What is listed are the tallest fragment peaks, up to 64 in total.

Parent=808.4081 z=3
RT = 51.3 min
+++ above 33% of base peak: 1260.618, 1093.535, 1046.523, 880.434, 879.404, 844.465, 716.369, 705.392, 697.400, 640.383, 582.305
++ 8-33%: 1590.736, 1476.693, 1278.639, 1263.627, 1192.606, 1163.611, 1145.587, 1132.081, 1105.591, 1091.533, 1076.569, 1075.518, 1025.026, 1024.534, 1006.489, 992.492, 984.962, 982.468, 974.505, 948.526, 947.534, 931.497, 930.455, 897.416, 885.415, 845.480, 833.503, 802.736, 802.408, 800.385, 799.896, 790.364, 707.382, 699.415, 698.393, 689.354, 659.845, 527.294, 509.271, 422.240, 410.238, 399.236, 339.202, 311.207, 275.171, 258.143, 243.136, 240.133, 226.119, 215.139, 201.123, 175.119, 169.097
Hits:
1. RLEQIGFSDVDSENKPVSFQK | firm, 99%
Mods: none
Precursor mass error: -4.3 ppm
Share of listed intensity explained: 54%
Bonds covered: 16 of 20
Taxon: Nasonia vitripennis
Precursor neutral mass: 2422.202 Da
Order not fixed by the main ion series: R1-E3, P16-V17, Q20-K21
Peak assignments: 275.171 y(2), 422.240 y(3), 509.271 y(4), 705.392 y(6), 947.534 y(8), 1076.569 y(9), 1163.611 y(10), 582.305 y(10)(2+), 1278.639 y(11), 689.354 y(12)(2+), 399.236 b(3), 527.294 b(4), 640.383 b(5), 697.400 b(6), 844.465 b(7), 931.497 b(8), 1046.523 b(9), 1145.587 b(10), 1260.618 b(11), 1476.693 b(13), 1590.736 b(14), 258.143 y(2)-NH3, 992.492 b(18)-H2O(2+), 802.408 prec-H2O(3+), 802.736 prec-NH3(3+), 215.139 int(LE-CO), 243.136 int(LE)

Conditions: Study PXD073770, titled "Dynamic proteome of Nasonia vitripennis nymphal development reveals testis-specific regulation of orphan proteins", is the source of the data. The analysed material came from Nasonia vitripennis. Protein cleavage by trypsin. Tandem mass spectra were obtained on Q Exactive HF.